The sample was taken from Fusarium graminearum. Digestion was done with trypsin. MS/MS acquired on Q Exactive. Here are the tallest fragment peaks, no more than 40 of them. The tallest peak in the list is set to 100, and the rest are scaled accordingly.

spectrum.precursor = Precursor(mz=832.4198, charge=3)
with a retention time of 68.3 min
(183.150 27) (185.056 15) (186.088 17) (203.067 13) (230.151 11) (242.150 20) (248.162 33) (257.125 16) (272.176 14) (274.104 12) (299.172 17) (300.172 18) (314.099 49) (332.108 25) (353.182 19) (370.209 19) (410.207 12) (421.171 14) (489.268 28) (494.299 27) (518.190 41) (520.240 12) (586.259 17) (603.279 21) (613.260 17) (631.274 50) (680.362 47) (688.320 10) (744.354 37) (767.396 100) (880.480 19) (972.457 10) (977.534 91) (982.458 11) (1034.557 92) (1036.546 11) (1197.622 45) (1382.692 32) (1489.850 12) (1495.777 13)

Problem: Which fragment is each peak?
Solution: 248.162 -> y2 +TK, 494.299 -> y4 +FV, 680.362 -> y6 +GE, 767.396 -> y7 +S, 880.480 -> y8 +I, 977.534 -> y9 +P, 489.268 -> y9^2, 1034.557 -> y10 +G, 1197.622 -> y11 +Y, 1382.692 -> y13 +GQ, 1495.777 -> y14 +L, 203.067 -> b2 +DS, 332.108 -> b3 +E, 518.190 -> b4 +W, 631.274 -> b5 +L, 744.354 -> b6 +L, 230.151 -> y2-H2O, 185.056 -> b2-H2O, 314.099 -> b3-H2O, 613.260 -> b5-H2O, 982.458 -> b8-H2O, 603.279 -> a5, 186.088 -> internal-GQ, 242.150 -> internal-LQ, 257.125 -> internal-QQ, 272.176 -> internal-WL-CO, 274.104 -> internal-SGE, 299.172 -> internal-QLG, 300.172 -> internal-WL, 370.209 -> internal-LQQ, 421.171 -> internal-SGEF

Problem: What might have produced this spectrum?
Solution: DSEWLLQQLGQYGPISGEFVTK, 99%